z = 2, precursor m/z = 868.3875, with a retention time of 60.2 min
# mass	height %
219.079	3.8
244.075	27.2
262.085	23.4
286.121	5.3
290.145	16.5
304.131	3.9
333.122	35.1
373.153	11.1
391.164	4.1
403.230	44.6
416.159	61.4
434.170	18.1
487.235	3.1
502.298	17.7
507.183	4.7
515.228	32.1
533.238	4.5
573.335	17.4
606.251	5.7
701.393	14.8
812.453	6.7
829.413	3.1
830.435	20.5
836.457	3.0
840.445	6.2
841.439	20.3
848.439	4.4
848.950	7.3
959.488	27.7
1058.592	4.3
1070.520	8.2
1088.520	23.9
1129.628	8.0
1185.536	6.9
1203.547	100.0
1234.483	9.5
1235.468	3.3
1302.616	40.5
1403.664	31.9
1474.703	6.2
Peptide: [Carbamyl]-SMATVDEEEQAVLDR
Posterior probability: 99%
Bonds covered: 11 of 14; Protein: NudC domain-containing protein 3 (NUDCD3, Q8IVD9); Precursor neutral mass: 1734.760 Da; Order not shown by the fragments: S1-M2, D14-R15
Interpreted peaks: 244.075 [b2-H2O], 262.085 [b2], 286.121 [MAT-H2O internal], 290.145 [y2], 304.131 [MAT internal], 333.122 [b3], 403.230 [y3], 416.159 [b4-H2O], 434.170 [b4], 502.298 [y4], 515.228 [b5-H2O], 533.238 [b5], 573.335 [y5], 701.393 [y6], 830.435 [y7], 1088.520 [y9], 1185.536 [y10-H2O], 1203.547 [y10], 1234.483 [b11], 1302.616 [y11], 1403.664 [y12], 1474.703 [y13]

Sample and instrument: The sample is from Homo sapiens. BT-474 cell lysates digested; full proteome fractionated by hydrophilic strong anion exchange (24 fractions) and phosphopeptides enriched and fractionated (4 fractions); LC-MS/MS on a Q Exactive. Enzymatic digestion was performed using trypsin. Fragmentation method: HCD.